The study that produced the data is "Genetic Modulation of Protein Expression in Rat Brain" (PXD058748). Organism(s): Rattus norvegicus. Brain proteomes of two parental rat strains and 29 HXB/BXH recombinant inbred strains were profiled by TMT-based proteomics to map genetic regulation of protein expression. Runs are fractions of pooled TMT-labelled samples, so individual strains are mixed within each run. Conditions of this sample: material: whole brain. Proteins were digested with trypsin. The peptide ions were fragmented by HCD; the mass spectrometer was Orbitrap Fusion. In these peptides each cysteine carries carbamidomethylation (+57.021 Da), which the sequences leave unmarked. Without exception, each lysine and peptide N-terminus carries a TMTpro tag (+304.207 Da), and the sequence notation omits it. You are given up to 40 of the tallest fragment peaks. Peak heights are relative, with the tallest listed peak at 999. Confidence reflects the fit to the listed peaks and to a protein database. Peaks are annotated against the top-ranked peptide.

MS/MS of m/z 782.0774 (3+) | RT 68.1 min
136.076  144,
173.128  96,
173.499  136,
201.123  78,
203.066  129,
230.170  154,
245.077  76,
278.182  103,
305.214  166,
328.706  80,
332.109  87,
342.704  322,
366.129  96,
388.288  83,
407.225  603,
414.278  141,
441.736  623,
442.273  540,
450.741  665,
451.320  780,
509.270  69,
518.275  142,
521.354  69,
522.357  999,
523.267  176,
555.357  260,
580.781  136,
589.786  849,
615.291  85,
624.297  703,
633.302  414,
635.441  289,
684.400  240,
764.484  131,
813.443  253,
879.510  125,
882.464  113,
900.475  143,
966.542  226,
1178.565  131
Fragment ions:
451.320 y1
522.357 y2
635.441 y3
764.484 y4
879.510 y5
966.542 y6
442.273 b1
555.357 b2
278.182 b2^2
684.400 b3
342.704 b3^2
813.443 b4
407.225 b4^2
900.475 b5
450.741 b5^2
1178.565 b7
589.786 b7^2
633.302 b8^2
882.464 b5-H2O
441.736 b5-H2O^2
523.267 b6-H2O^2
580.781 b7-H2O^2
624.297 b8-H2O^2
414.278 a1
173.128 SL-CO internal
201.123 SL internal
203.066 DS internal
245.077 DE internal
332.109 SDE internal
366.129 SYD internal
136.076 imm Y
305.214 cleaved tag
Top candidate: HLEESYDSLSDELAK
Reliability: 99%
PTMs: only the fixed ones | Chemical formula: C90[13C]14H164N20[15N]4O36 | Calculated mass: 2343.2091 Da | Error: +0.5 ppm | Intensity explained: 92% | Bonds covered: 13 of 14 | From protein: Kinesin heavy chain isoform 5A (Kif5a, Q6QLM7) | Organism: Rattus norvegicus